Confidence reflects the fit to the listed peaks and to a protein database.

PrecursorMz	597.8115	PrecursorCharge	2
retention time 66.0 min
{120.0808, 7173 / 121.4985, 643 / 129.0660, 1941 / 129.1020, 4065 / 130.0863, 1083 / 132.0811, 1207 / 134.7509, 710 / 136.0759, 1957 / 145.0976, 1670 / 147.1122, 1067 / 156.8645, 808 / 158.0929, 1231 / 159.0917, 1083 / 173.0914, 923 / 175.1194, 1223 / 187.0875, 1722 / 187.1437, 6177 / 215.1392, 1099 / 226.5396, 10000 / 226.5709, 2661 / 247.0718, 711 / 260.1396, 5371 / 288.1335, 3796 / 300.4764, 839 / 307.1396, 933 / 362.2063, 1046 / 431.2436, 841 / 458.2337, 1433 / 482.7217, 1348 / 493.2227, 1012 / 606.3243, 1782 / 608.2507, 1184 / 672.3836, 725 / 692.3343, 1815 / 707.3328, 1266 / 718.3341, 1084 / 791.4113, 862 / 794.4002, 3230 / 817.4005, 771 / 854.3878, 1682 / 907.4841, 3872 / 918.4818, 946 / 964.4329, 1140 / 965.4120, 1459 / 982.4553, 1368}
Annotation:
- y1 +K, 147.1122
- y4 +SGA, 362.2063
- y6 +PF, 606.3243
- y8 +ST, 794.4002
- y9 +L, 907.4841
- b2 +TW, 288.1335
- y1-H2O, 129.1020
- y1-NH3, 130.0863
- a2, 260.1396
- Imm-F, 120.0808
- Imm-W, 159.0917
Peptide candidates:
1. TWLSTPFSGAK | 65%
2. TWISTPFSGAK | 30%

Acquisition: This sample is of Fomitopsis pinicola origin. The protein sample was treated with trypsin for digestion. Source instrument: Orbitrap Exploris 480.